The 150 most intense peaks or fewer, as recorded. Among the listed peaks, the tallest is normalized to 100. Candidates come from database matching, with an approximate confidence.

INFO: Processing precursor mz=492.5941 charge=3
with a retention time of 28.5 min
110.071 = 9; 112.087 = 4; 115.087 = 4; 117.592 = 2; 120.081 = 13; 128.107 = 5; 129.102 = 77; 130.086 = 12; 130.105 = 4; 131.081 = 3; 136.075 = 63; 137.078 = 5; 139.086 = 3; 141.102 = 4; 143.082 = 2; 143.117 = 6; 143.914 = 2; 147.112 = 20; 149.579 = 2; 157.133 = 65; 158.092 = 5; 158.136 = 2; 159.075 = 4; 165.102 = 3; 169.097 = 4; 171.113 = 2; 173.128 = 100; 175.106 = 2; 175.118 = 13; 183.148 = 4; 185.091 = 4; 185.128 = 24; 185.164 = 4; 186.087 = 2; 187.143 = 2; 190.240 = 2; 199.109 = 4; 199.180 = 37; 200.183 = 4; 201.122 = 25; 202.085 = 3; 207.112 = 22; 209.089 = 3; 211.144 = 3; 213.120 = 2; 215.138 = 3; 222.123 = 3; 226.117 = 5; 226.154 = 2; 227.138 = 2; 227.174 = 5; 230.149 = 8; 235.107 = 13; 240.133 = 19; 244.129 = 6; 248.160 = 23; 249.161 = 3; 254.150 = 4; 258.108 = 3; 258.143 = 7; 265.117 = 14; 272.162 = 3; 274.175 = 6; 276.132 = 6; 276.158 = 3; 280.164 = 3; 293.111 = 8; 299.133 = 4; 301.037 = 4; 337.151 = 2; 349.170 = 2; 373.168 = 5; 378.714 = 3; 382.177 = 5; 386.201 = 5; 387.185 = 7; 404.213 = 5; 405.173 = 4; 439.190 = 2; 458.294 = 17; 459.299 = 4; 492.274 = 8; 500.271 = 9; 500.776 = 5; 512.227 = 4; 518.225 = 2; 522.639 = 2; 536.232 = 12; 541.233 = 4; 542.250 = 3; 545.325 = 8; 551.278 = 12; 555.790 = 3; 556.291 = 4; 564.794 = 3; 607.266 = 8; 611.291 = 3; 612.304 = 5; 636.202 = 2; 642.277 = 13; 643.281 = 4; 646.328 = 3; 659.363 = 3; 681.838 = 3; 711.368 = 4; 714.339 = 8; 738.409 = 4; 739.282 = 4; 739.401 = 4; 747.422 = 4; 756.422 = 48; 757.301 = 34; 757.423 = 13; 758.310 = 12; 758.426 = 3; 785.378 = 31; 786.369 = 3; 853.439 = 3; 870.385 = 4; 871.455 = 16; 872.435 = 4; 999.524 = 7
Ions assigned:
  129.102 y1-H2O
  157.133 a2
  136.075 imm(Y)
  756.422 y7
  185.128 b2
  248.160 y2
  147.112 y1
  458.294 y4
  871.455 y8
  757.423 y7 isotope
  130.086 y1-NH3
  536.232 int(YEKD)
  500.271 y9++
  545.325 y5
  230.149 y2-H2O
  999.524 y9
  137.078 imm(Y) isotope
  500.776 y9++ isotope
  373.168 int(EKD)
  738.409 y7-H2O
  299.133 int(PNS)
  556.291 y10-NH3++
  130.105 y1-H2O isotope
  739.401 y7-NH3
  459.299 y4 isotope
  249.161 y2 isotope
  659.363 y6
  758.426 y7 2nd isotope
  555.790 y10-H2O++
  681.838 y12++
  564.794 y10++
  378.714 y7++
  646.328 y11++
  853.439 y8-H2O
  158.136 a2 isotope
Shortlist: {"LAYEKDPNSPITK": "99%"}
PTMs: none
Molecular formula: C66H106N16O22
Theoretical neutral mass: 1474.7668 Da
Matched intensity: 43%
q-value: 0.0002
Protein: Putative Radical SAM superfamily protein, Coenzyme PQQ synthesis protein E (NITMOv2_0497, A0A0K2G7K8)
Location: 273-285
Protein's organism: Nitrospira moscoviensis

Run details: Species of origin: Nitrospira moscoviensis. Soluble proteins: bead/sonication lysis, TCA precipitation, urea, DTT/IAM, trypsin, high pH RP fractionation (8 fractions). Membranes: French press, ultracentrifugation, DDM solubilisation, LysC/trypsin/chymotrypsin digests, Oasis HLB. Nano-LC DDA on Q Exactive Plus, duplicate injections. Recorded for this sample: run type: fraction series; strain: M-1; genome: NZ_CP011801.1; material: cells; medium: NOB mineral salts medium with nitrite; setting: membrane bioreactor, steady state; extract: soluble protein fraction, high pH reversed-phase fractionated; fraction: high pH fraction 3. Digestion enzyme: trypsin.